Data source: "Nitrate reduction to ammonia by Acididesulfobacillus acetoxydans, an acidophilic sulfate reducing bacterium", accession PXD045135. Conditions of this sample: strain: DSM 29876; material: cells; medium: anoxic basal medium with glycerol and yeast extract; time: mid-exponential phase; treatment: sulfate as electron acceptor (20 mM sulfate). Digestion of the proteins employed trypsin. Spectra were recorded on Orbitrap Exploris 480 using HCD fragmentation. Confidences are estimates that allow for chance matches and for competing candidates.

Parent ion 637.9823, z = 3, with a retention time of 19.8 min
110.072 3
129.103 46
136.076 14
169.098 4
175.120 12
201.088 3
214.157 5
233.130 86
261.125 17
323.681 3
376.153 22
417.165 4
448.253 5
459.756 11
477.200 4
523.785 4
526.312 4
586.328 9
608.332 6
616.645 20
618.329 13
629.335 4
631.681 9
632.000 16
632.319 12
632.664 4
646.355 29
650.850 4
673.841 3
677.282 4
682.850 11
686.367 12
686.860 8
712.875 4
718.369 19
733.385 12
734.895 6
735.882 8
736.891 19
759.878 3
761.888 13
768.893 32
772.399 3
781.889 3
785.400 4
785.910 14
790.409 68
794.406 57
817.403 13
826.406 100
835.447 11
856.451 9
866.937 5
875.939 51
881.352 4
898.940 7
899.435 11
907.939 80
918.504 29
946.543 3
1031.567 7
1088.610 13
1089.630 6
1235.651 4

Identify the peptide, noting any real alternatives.
PYDTAEM[+15.9949]GLKGSPTSVSR (firm, 99%)

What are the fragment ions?
826.406  y16²⁺
233.130  a2
907.939  y17²⁺
790.409  y8
794.406  y16-CH4SO²⁺
875.939  y17-CH4SO²⁺
768.893  y15²⁺
646.355  y6
918.504  y9
376.153  b3
616.645  parent-CH4SO³⁺
718.369  y14²⁺
736.891  y15-CH4SO²⁺
261.125  b2
136.076  imm(Y)
618.329  y12²⁺
1088.610  y11
817.403  y16-H2O²⁺
686.367  y14-CH4SO²⁺
733.385  y7
175.120  y1
682.850  y13²⁺
899.435  y17-H2O²⁺+i
459.756  y9²⁺
586.328  y12-CH4SO²⁺
898.940  y17-H2O²⁺
448.253  y4
417.165  DTAE internal
650.850  y13-CH4SO²⁺
477.200  b4
1235.651  y12
677.282  b6
673.841  y13-H2O²⁺
323.681  y6²⁺
772.399  y8-H2O
201.088  AE internal